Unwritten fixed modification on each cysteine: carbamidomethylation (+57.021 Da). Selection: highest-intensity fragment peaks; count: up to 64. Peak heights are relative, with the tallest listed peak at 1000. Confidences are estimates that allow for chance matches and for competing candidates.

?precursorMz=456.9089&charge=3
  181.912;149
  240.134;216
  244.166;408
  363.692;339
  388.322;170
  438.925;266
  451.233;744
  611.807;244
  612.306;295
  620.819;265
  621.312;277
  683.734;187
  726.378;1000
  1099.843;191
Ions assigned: y2 +PK 244.166, y6 726.378, y6^2+ 363.692, b10^2+ 611.807, b2-H2O 240.134, parent-NH3^3+ 451.233, b10^2+ M+1 612.306
Peptide call: KEEQKPQEQPK [probable]
PTMs: none
Calculated monoisotopic mass: 1367.7045 Da
Error: +0.3 ppm
Bond coverage: 3 of 10
Protein: Cytochrome c552 (cycB1, O66981)
Organism: Aquifex aeolicus
Measured neutral mass: 1367.705 Da

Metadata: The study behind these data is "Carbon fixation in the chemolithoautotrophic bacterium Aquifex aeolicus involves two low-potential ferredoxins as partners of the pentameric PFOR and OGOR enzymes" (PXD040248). Sample: Aquifex aeolicus. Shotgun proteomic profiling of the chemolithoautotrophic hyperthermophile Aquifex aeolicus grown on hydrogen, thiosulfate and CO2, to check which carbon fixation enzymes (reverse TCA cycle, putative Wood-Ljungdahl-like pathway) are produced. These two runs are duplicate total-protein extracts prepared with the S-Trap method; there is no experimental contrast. Conditions of this sample: strain: VF5; material: cells; medium: SME mineral medium with H2/CO2 and thiosulfate; time: late exponential phase; extract: soluble fraction. The proteins underwent trypsin digestion. Which instrument and fragmentation? Q Exactive and HCD.